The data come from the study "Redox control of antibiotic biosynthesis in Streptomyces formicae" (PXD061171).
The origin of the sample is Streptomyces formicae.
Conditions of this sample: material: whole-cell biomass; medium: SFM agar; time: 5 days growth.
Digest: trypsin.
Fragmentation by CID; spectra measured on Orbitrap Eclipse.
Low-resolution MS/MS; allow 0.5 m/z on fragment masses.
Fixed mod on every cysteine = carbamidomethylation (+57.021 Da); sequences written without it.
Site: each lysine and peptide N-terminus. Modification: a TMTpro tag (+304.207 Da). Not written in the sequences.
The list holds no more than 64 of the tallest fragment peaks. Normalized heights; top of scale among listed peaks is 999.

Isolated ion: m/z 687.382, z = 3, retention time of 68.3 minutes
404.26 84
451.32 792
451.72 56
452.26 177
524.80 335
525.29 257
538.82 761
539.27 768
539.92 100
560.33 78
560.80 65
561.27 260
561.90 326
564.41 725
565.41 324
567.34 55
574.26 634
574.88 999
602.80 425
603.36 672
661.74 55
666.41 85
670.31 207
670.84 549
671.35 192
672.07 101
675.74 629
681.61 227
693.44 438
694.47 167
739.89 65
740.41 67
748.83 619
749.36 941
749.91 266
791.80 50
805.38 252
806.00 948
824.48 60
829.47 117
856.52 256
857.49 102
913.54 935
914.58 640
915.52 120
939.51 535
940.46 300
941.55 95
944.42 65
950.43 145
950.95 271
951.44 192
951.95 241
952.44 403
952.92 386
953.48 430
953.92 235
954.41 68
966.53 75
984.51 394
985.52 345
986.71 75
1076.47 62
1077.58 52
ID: VYLGSDHAGYELK - 0.99
Mods: only the fixed ones
Formula: C82[13C]14H148N18[15N]4O27
Explained intensity: 47%
Protein: Ribose-5-phosphate isomerase B (KY5_2756c, A0A291Q8M2)
Residues: 3-15
Neutral mass: 2059.124 Da
What each peak is:
404.26 84 b1
451.32 792 y1
451.72 56 none
452.26 177 none
524.80 335 none
525.29 257 none
538.82 761 b7++
539.27 768 none
539.92 100 none
560.33 78 none
560.80 65 none
561.27 260 y7++
561.90 326 none
564.41 725 y2
565.41 324 y2 M+1
567.34 55 b2
574.26 634 b8++
574.88 999 none
602.80 425 b9++
603.36 672 none
661.74 55 none
666.41 85 none
670.31 207 none
670.84 549 none
671.35 192 none
672.07 101 none
675.74 629 none
681.61 227 prec-H2O+++
693.44 438 y3
694.47 167 y3 M+1
739.89 65 b11-H2O++
740.41 67 none
748.83 619 none
749.36 941 b11++
749.91 266 none
791.80 50 none
805.38 252 b12++
806.00 948 none
824.48 60 b5
829.47 117 none
856.52 256 y4
857.49 102 y4 M+1
913.54 935 y5
914.58 640 y5 M+1
915.52 120 none
939.51 535 b6
940.46 300 b6 M+1
941.55 95 none
944.42 65 none
950.43 145 none
950.95 271 none
951.44 192 none
951.95 241 none
952.44 403 none
952.92 386 none
953.48 430 none
953.92 235 none
954.41 68 none
966.53 75 y6-H2O
984.51 394 y6
985.52 345 none
986.71 75 none
1076.47 62 b7
1077.58 52 b7 M+1